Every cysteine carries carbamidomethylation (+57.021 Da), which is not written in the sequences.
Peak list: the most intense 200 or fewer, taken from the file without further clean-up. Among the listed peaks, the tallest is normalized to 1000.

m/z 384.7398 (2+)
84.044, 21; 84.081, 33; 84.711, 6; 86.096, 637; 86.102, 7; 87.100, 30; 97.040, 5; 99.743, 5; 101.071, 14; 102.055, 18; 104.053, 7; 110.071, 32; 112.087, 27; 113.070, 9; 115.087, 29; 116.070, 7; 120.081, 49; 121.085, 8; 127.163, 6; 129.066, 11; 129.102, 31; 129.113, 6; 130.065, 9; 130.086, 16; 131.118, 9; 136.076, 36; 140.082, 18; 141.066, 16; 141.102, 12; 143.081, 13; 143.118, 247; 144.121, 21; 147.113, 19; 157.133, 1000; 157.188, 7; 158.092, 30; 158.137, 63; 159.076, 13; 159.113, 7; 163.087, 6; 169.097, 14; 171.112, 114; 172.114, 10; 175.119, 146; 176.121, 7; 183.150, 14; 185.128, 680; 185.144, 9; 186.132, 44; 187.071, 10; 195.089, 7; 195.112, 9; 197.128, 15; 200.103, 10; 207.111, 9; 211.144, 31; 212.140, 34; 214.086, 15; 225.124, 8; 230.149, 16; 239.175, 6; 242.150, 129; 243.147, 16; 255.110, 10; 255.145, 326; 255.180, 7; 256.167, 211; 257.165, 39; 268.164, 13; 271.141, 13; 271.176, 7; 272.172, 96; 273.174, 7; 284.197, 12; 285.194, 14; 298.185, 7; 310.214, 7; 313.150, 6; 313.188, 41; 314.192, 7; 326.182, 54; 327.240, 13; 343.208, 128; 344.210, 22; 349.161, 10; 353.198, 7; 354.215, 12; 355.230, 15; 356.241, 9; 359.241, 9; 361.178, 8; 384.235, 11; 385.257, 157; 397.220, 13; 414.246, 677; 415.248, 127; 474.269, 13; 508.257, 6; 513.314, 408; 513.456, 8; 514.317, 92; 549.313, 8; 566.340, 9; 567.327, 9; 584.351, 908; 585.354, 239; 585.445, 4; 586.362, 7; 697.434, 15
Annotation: y1 175.119; y2 272.172; y3 343.208; y4 414.246; y5 513.314; y6 584.351; y7 697.434; b2 185.128; b3 256.167; b4 355.230; y1-NH3 158.092; y2-NH3 255.145; y3-NH3 326.182; y4-NH3 397.220; y6-NH3 567.327; a2 157.133; a4 327.240; internal AA-CO 115.087; internal AP-CO 141.102; internal AA 143.081; internal AV-CO 143.118; internal AP 169.097; internal AV 171.112; internal AVA 242.150; internal LAV 284.197; internal AVAA 313.188; imm L/I 86.096; imm R-NH3 112.087; imm R 129.113; imm L/I M+1 87.100; internal AV-CO M+1 144.121; a2 M+1 158.137; internal AV M+1 172.114; y1 M+1 176.121; b2 M+1 186.132; y2 M+1 273.174; internal AVAA M+1 314.192; y3 M+1 344.210; y4 M+1 415.248; y5 M+1 514.317; y6 M+1 585.354; y6 M+2 586.362
Leading candidate: ALAVAAPR - 99%
Modifications: none; Calculated monoisotopic mass: 767.4654 Da; Explained intensity: 87%; Bond coverage: 7 of 7; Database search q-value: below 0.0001; Protein match: Extra-cytoplasmic Solute Receptor (bug, Q1LP56); Protein's organism: Cupriavidus metallidurans; Measured neutral mass: 767.465 Da

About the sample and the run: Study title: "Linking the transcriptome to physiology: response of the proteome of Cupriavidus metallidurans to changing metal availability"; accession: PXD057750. Taxon: Cupriavidus metallidurans CH34. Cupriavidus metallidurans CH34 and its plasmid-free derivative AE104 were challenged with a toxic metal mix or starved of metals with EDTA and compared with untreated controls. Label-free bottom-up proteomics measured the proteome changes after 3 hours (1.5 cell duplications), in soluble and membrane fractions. Proteolysis: trypsin. Fragmentation was carried out by HCD, with Orbitrap Exploris 480 as the instrument.